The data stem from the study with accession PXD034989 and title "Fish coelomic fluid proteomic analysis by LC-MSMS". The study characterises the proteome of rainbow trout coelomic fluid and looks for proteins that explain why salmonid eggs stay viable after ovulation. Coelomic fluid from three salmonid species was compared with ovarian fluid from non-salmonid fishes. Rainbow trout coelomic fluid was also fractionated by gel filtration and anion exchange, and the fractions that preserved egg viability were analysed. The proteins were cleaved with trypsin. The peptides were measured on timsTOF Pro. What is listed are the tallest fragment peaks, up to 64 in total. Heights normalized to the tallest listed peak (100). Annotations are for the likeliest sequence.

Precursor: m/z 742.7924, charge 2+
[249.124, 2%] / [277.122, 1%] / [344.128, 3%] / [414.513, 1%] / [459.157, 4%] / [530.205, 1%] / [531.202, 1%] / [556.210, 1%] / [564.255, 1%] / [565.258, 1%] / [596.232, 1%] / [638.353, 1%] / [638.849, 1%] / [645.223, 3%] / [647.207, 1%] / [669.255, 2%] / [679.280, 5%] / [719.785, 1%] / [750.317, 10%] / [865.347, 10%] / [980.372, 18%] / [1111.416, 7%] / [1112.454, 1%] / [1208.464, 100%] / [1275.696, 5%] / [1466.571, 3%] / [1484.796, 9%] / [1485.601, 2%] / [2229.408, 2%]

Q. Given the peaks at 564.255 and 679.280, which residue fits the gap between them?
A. Peak-to-peak difference 115.025; matches aspartate (D), residue mass 115.027.

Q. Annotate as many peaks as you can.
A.
m/z 249.12: a2
m/z 277.12: b2
m/z 344.13: internal-PMD
m/z 459.16: internal-PMDD
m/z 556.21: y9(2+)
m/z 564.26: y4
m/z 669.26: y11(2+)
m/z 679.28: y5
m/z 750.32: y6
m/z 865.35: y7
m/z 980.37: y8
m/z 1111.42: y9
m/z 1208.46: y10

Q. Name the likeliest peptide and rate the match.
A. FEPMDDADTC[+57.0215]QR
How sure: 0.99

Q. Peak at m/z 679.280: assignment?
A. The signal at m/z 679.280 is annotated y5: the last 5 residues (DTCQR), charge 1+.

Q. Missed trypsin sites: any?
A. Missed cleavages: none.

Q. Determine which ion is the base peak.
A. The annotation at m/z 1208.464 is y10, which stands for the last 10 residues (PMDDADTCQR), charge 1+.